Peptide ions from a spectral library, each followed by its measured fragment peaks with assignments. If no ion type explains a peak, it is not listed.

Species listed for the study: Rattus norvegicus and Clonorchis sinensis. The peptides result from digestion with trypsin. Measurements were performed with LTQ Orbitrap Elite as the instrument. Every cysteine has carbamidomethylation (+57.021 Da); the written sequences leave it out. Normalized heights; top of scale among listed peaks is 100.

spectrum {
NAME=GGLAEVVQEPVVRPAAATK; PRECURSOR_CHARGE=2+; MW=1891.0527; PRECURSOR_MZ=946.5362
#m/z;rel. int.;Ion
101.071;8;immonium Q
129.102;11;y1-H2O
130.086;7;y1-NH3
147.113;10;y1
169.097;11;int PA
169.134;11;int PV-CO
185.128;9;int LA
197.129;16;int PV
200.139;12;a3
201.087;43;int AE
201.124;11;int EV-CO
214.118;7;int AAA
228.134;100;b3
229.118;11;int EV
240.134;12;int PAA
242.150;7;int GLA
248.161;9;y2
258.109;14;int QE
271.177;16;a4
296.197;7;int PVV
299.172;39;b4
300.154;18;int AEV
311.172;18;int PAAA
314.172;8;int LAE
327.203;9;int VVQ
339.167;12;int VQE-H2O
357.178;16;int VQE
400.220;27;a5
410.203;10;b5-H2O
428.214;33;b5
452.297;12;int PVVR
499.288;16;a6
527.284;15;b6
558.326;24;y6
697.400;9;y7-NH3
714.425;9;y7
992.588;10;y10-NH3
1009.617;80;y10
1138.652;26;y11
1249.699;13;y12-NH3
1266.720;38;y12
1365.788;36;y13
1464.857;13;y14
}
Certainty: almost certain, 99%

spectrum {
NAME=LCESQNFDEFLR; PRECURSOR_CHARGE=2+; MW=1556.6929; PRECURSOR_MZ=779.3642
#m/z;rel. int.;Ion
101.072;8;immonium Q
102.056;12;immonium E
112.087;7;immonium R-NH3
120.082;49;immonium F
133.044;30;immonium C(cam)
158.093;16;y1-NH3
175.120;100;y1
199.074;25;int ES-H2O
216.099;17;int SQ
217.085;6;int ES
234.126;7;int NF-CO
245.079;14;int DE
246.129;32;a2
262.088;31;int CE-CO
262.119;9;int NF
271.178;18;y2-NH3
272.072;21;int CE-H2O
274.124;41;b2
277.120;6;int EF
288.205;16;y2
290.082;29;int CE
359.103;9;int CES-H2O
377.117;14;int CES
392.148;16;int FDE
403.168;8;b3
418.249;9;y3-NH3
435.274;30;y3
546.307;6;y4-H2O
564.318;56;y4
679.347;19;y5
826.413;20;y6
923.426;7;y7-NH3
940.459;25;y7
1051.491;10;y8-NH3
1155.547;31;y9
1266.578;7;y10-H2O
1284.589;19;y10
}
Certainty: almost certain, 99%

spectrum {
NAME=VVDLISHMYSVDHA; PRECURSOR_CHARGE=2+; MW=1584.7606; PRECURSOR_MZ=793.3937
#m/z;rel. int.;Ion
110.072;73;immonium H
111.077;4;immonium H M+1
136.078;4;immonium Y
171.150;49;a2
172.156;4;a2 M+1
187.111;4;int SV
197.105;8;int SH-CO
199.145;28;b2
201.125;18;int IS
207.091;4;int SH-H2O
209.104;6;y2-H2O
215.104;9;int VD
225.099;56;int SH
227.116;40;y2
229.120;16;int DL
241.116;4;int HM-CO
253.095;20;int DH
267.117;6;int MY-CO
269.108;16;int HM
295.113;6;int MY
314.173;100;b3
320.176;5;int ISH-H2O
324.136;5;y3-H2O
328.188;11;int VDL
338.132;5;int SHM-H2O
338.184;12;int ISH
342.143;16;y3
342.207;3;int DLI
356.142;27;int SHM
399.265;8;a4
427.259;8;b4
510.237;5;y5-H2O
519.203;9;int SHMY
528.245;10;y5
691.311;9;y6
822.350;9;y7
959.415;4;y8
1046.445;4;y9
}
Certainty: almost certain, 99%

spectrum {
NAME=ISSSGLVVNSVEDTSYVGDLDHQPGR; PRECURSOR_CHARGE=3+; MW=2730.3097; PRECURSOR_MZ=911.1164
#m/z;rel. int.;Ion
110.072;37;immonium H
136.076;34;immonium Y
171.113;18;int GL
171.151;13;int VV-CO
173.129;25;a2
174.089;12;int NS-CO
175.120;38;y1
183.114;24;b2-H2O
184.074;13;int NS-H2O
187.110;12;int SV
199.147;11;int VV
201.124;28;b2
202.083;26;int NS
213.163;11;int LV
214.085;16;int SSG-H2O
232.095;15;int SSG
258.145;26;int SGL
270.147;11;b3-H2O
270.184;18;int GLV
283.142;27;int QPG
319.129;12;int SSSG
329.195;81;y3
345.179;19;int SSGL
404.215;30;a5
414.201;22;b5-H2O
432.211;21;b5
457.253;18;y4
594.313;100;y5
709.348;16;y6
822.425;26;y7
994.475;40;y9
1093.555;25;y10
1256.604;12;y11
1257.606;18;y24-NH3++
1343.630;12;y12
1688.762;11;y15
}
Certainty: almost certain, 99%

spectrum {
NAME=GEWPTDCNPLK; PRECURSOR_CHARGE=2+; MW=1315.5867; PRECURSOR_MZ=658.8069
#m/z;rel. int.;Ion
102.056;4;immonium E
129.103;11;y1-H2O
130.087;4;y1-NH3
133.044;2;immonium C(cam)
147.114;8;y1
159.093;100;immonium W
187.073;2;b2
260.200;2;y2
314.138;2;int PTD
357.252;6;y3
588.215;3;int PTDCN
631.330;2;y5
746.352;2;y6
847.410;3;y7
944.463;4;y8
}
Certainty: almost certain, 99%

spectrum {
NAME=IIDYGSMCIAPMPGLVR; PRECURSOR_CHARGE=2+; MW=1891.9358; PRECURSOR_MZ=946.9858
#m/z;rel. int.;Ion
104.054;13;immonium M
112.088;12;immonium R-NH3
133.044;17;immonium C(cam)
136.077;41;immonium Y
158.093;13;y1-NH3
175.120;100;y1
199.182;71;a2
227.177;29;b2
268.168;37;int PGL
336.122;16;int DYG
342.205;40;b3
367.236;17;int PGLV
524.324;40;y5-NH3
541.351;39;y5
769.446;67;y7
840.485;46;y8
1113.606;26;y10
1244.651;13;y11
1331.665;16;y12
1388.693;19;y13
1666.782;13;y15
}
Certainty: almost certain, 99%